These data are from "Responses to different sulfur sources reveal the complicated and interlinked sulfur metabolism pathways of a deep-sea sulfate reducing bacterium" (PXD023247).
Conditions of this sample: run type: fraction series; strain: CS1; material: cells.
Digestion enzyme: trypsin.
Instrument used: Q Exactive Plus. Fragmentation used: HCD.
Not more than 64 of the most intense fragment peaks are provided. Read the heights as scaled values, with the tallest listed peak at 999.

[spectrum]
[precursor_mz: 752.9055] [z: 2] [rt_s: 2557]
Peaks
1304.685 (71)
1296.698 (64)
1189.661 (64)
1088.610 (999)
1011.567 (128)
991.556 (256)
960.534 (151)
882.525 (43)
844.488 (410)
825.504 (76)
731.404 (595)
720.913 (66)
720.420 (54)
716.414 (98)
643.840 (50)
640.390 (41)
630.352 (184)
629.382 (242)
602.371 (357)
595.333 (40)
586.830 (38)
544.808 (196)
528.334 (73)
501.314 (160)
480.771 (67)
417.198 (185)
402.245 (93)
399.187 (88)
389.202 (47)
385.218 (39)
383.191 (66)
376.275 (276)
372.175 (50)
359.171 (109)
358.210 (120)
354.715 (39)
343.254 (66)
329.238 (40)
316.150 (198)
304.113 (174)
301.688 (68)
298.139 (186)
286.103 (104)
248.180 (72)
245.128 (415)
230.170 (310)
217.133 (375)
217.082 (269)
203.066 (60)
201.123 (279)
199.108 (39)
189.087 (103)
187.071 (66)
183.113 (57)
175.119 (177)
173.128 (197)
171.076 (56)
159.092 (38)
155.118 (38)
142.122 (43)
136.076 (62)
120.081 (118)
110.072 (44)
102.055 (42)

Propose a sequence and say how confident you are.
LSDTPFLTEVNIR
Assignment confidence: 99%
Close rivals: none in contention

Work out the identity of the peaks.
102.055 -> Imm-E, 120.081 -> Imm-F, 173.128 -> a2, 175.119 -> y1, 183.113 -> b2-H2O, 189.087 -> internal DT-CO, 199.108 -> internal TP, 201.123 -> b2, 203.066 -> internal SD, 217.082 -> internal DT, 217.133 -> internal PF-CO, 245.128 -> internal PF, 286.103 -> internal SDT-H2O, 298.139 -> b3-H2O, 304.113 -> internal SDT, 316.150 -> b3, 358.210 -> internal PFL, 385.218 -> y3-NH3, 389.202 -> a4, 399.187 -> b4-H2O, 402.245 -> y3, 417.198 -> b4, 501.314 -> y4, 544.808 -> y9²⁺, 595.333 -> y10²⁺, 630.352 -> y5, 643.840 -> y11-H2O²⁺, 731.404 -> y6, 844.488 -> y7, 991.556 -> y8, 1088.610 -> y9, 1189.661 -> y10, 1304.685 -> y11

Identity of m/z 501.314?
mz=501.314; ion=y4; description=the last 4 residues (VNIR), charge 1+

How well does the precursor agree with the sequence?
The expected m/z is 752.9039, making the error +2.1 ppm.